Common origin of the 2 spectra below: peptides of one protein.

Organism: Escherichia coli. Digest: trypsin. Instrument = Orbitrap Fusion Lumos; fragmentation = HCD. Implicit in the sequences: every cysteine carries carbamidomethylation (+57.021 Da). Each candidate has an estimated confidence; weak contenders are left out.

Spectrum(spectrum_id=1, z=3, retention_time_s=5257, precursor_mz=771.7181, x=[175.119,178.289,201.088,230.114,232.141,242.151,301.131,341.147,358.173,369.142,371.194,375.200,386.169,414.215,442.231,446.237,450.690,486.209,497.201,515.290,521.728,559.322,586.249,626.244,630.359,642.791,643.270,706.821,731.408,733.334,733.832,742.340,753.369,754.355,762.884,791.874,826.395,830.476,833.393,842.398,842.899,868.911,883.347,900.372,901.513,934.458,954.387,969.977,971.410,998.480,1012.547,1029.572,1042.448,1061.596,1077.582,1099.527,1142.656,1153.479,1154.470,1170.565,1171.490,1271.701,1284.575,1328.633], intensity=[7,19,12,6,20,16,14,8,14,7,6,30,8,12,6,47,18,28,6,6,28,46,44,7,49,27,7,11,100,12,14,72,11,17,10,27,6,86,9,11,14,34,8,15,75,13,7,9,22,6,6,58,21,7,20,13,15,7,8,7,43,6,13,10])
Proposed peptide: QEQQEQEAAELQAVTAIAE(me)GR (90%)
Explained peaks: {"y1": 175.119, "y2": 232.141, "y3": 375.200, "y4": 446.237, "y5": 559.322, "y6": 630.359, "y7": 731.408, "y8": 830.476, "y9": 901.513, "y10": 1029.572, "y10²⁺": 515.290, "y11": 1142.656, "y12": 1271.701, "b3": 386.169, "b5": 643.270, "b7": 900.372, "b8": 971.410, "b9": 1042.448, "b10": 1171.490, "b11": 1284.575, "y10-NH3": 1012.547, "b3-NH3": 369.142, "b4-NH3": 497.201, "b5-NH3": 626.244, "b7-NH3": 883.347, "b8-NH3": 954.387, "b10-H2O": 1153.479, "b10-NH3": 1154.470, "a2": 230.114, "a3": 358.173, "internal EA": 201.088, "internal LQ": 242.151, "internal ELQ": 371.194, "internal AELQ": 442.231}

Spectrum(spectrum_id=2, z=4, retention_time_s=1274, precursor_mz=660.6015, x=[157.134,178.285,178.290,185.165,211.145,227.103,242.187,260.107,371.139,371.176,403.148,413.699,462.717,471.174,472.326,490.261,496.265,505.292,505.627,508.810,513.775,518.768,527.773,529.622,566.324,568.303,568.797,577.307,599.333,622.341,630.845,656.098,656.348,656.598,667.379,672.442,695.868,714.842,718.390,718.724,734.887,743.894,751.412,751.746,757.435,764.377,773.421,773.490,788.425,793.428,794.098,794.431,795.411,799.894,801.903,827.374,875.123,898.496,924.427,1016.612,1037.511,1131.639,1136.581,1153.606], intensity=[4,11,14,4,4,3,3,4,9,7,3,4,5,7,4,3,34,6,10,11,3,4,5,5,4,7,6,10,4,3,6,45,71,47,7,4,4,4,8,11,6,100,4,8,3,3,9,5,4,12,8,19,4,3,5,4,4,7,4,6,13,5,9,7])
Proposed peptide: QMQVGGKDPLVPEEN(deam)DKTTVIALR (99%)
Explained peaks: {"y4": 472.326, "y6": 672.442, "y7": 773.490, "y9": 1016.612, "y9²⁺": 508.810, "y10": 1131.639, "y10²⁺": 566.324, "y11²⁺": 630.845, "y13²⁺": 743.894, "y13³⁺": 496.265, "y14²⁺": 793.428, "y16²⁺": 898.496, "y16³⁺": 599.333, "y20³⁺": 718.390, "y21³⁺": 751.412, "y22³⁺": 794.098, "b2": 260.107, "b10²⁺": 527.773, "b11": 1153.606, "b11²⁺": 577.307, "y13-H2O²⁺": 734.887, "b3-NH3": 371.139, "b8-NH3": 827.374, "b8-H2O²⁺": 413.699, "b9-NH3": 924.427, "b9-NH3²⁺": 462.717, "b10-NH3": 1037.511, "b10-H2O²⁺": 518.768, "b11-NH3": 1136.581, "b11-H2O²⁺": 568.303, "b11-NH3²⁺": 568.797, "parent-H2O⁴⁺": 656.098, "parent-NH3⁴⁺": 656.348, "internal PL": 211.145, "internal PE": 227.103, "internal PEEN(deam)": 471.174, "parent-NH3⁴⁺ isotope": 656.598, "y20³⁺ isotope": 718.724, "y21³⁺ isotope": 751.746, "y22³⁺ isotope": 794.431}

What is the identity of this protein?
DNA-directed RNA polymerase subunit omega (rpoZ, P0A802).

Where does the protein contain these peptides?
QMQVGGKDPLVPEENDKTTVIALR (29-52), QEQQEQEAAELQAVTAIAEGR (70-90).

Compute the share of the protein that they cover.
The peptides cover 45 of the 91 residues, i.e. 49%.